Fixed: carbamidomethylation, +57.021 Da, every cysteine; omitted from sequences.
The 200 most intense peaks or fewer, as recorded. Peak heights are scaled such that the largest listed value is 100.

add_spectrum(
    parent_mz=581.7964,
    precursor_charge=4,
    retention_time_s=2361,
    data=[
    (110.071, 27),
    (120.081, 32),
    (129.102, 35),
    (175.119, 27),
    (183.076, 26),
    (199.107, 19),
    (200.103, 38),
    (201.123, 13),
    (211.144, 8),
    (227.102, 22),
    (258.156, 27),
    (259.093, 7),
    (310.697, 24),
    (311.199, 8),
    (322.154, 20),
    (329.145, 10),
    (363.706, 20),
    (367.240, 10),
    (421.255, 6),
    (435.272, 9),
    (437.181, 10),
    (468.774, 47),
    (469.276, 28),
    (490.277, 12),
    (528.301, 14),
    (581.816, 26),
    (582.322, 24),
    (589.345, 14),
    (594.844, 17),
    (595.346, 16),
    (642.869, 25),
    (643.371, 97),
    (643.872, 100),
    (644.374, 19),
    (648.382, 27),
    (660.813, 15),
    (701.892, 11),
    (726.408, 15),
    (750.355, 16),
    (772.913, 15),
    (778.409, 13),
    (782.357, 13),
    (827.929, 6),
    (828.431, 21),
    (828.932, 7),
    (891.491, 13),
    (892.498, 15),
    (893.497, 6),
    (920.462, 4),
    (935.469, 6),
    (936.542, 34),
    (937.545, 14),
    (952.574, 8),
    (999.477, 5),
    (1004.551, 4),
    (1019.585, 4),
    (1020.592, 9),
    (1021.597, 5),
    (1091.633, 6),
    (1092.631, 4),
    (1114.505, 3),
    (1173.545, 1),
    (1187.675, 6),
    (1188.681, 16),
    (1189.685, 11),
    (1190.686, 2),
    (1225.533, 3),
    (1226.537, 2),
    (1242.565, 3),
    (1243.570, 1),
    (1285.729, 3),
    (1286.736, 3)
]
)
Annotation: 110.07 is immonium H, 648.38 is b6, 258.16 is y2-CH4SO, 175.12 is y1, 322.15 is y2, 750.36 is y12-CH4SO 2+, 660.81 is y10 2+, 782.36 is y12 2+, 701.89 is b12 2+, 437.18 is y3, 421.26 is b4, 1004.55 is b9
Best match: LGLHQVLQDLREIENEDM(ox)R
Match probability: 90%
Formula: C97H162N30O34S | Theoretical neutral mass: 2323.1590 Da | Precursor error: -1.1 ppm | Matched intensity: 17% | Cleavages seen: 8 of 18 | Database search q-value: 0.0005 | Protein: Protein diaphanous homolog 1 (DIAPH1, O60610) | Protein's organism: Homo sapiens | Precursor neutral mass: 2323.156 Da

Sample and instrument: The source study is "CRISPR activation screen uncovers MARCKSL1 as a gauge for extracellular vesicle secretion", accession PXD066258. The sample analysed here came from Homo sapiens. Proteolysis: trypsin. Frag. method: HCD.